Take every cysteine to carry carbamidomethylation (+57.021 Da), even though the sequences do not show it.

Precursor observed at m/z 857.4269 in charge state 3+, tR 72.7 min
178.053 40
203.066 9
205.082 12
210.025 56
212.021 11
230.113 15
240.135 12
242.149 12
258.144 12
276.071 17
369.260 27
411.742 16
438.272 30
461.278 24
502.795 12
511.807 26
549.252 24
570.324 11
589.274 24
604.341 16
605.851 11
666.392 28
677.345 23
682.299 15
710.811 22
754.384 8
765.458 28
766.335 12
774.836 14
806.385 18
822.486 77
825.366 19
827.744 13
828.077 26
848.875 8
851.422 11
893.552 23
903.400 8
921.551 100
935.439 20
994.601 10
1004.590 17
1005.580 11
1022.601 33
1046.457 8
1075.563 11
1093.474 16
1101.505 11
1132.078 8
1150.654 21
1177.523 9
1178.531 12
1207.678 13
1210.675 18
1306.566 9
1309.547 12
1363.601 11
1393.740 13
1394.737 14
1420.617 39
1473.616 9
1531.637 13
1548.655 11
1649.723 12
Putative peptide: VIRPAEVGVTQGGENQEEKKESDA
Certainty: 99%
Modified residues: none
Chemical formula: C106H176N32O42
Calculated mass: 2569.2620 Da
Mass error: -1.2 ppm
Matched intensity: 76%
Bonds covered: 17 of 23
Measured neutral mass: 2569.259 Da
Fragment matches: 203.066 (int(SD)), 205.082 (y2), 230.113 (int(TQ)), 240.135 (int(EK-H2O)), 258.144 (int(EK)), 369.260 (b3), 411.742 (b8++), 461.278 (b9++), 502.795 (b10-H2O++), 511.807 (b10++), 549.252 (y5), 589.274 (y10++), 604.341 (b12++), 666.392 (b6), 677.345 (y6), 682.299 (y12++), 710.811 (y13++), 754.384 (b15++), 765.458 (b7), 766.335 (y14-NH3++), 774.836 (y14++), 806.385 (y7), 822.486 (b8), 825.366 (y15++), 851.422 (precursor-H2O+++), 893.552 (a9), 903.400 (y17++), 921.551 (b9), 935.439 (y8), 994.601 (a10), 1004.590 (b10-H2O), 1005.580 (b10-NH3), 1022.601 (b10), 1046.457 (y9-NH3), 1075.563 (b20++), 1101.505 (y21++), 1150.654 (b11), 1177.523 (y10), 1178.531 (y10 iso1), 1207.678 (b12), 1306.566 (y11), 1363.601 (y12), 1393.740 (b14), 1394.737 (b14 iso1), 1420.617 (y13), 1531.637 (y14-NH3), 1548.655 (y14), 1649.723 (y15)

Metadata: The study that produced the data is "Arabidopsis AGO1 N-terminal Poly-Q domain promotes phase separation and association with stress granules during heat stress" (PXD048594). organism=Arabidopsis thaliana. Sample conditions: material: seedlings, GFP immunoprecipitate. Digested with trypsin. Spectra were acquired on Q Exactive Plus.